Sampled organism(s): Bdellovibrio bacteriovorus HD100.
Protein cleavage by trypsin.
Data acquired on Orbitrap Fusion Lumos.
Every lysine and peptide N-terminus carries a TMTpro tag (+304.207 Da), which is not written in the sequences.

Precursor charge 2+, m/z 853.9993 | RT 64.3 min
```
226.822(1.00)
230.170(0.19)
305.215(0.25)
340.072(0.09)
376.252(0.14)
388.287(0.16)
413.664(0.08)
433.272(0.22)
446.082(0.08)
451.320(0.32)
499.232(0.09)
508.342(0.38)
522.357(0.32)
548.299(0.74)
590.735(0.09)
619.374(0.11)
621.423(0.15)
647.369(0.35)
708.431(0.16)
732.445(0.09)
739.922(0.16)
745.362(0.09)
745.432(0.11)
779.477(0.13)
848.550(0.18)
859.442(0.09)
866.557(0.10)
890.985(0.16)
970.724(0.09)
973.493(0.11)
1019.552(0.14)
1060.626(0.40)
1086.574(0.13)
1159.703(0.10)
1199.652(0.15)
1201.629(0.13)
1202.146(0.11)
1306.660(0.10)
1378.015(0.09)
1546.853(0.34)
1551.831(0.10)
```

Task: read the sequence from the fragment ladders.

Given a precursor m/z of 853.9993 and a charge of 2+, the neutral mass equals 1705.984 Da.

y-ion series, C-terminus onward, starting at 19.018 (water plus a proton):
y1 451.320: +432.302 = K(+304.21)
y2 508.342: +57.022 = G
y3 621.423: +113.081 = L/I
y5 848.550: +227.127 = a mass that would fit A + R, or L/I + N, or Q + V
y7 1060.626: +212.076 = a mass that would fit D + P
y8 1159.703: +99.077 = V
Gap from the last y ion to MH+: 547.29 = a mass that would fit D + Q, or E + N, or G + W, after taking off the terminal +304.21

Starting from a proton (1.007), the b series reads from the N-terminus:
b1 433.272: +432.265 = Q with the terminal +304.21
b2 548.299: +115.027 = D
b3 647.369: +99.070 = V
b5 859.442: +212.073 = a mass that would fit D + P
b6 973.493: +114.051 = N
b7 1086.574: +113.081 = L/I
b8 1199.652: +113.078 = L/I
From the last b ion to the whole peptide (MH+, less water): 489.33 = a mass that would fit G + K(+304.21)

Putting the steps together: QDV[212.073 Da]NLLGK. This is not a full sequence. Each L may be isoleucine.

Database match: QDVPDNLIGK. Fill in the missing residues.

PD weighs 212.080, for the gap of 212.073.
Whole peptide: calculated 1705.986 Da, measured 1705.984.

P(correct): 99%
Fragment assignments:
  305.215 tag ion
  433.272 b1
  451.320 y1
  508.342 y2
  548.299 b2
  619.374 a3
  621.423 y3
  647.369 b3
  848.550 y5
  859.442 b5
  973.493 b6
  1060.626 y7
  1086.574 b7
  1159.703 y8
  1199.652 b8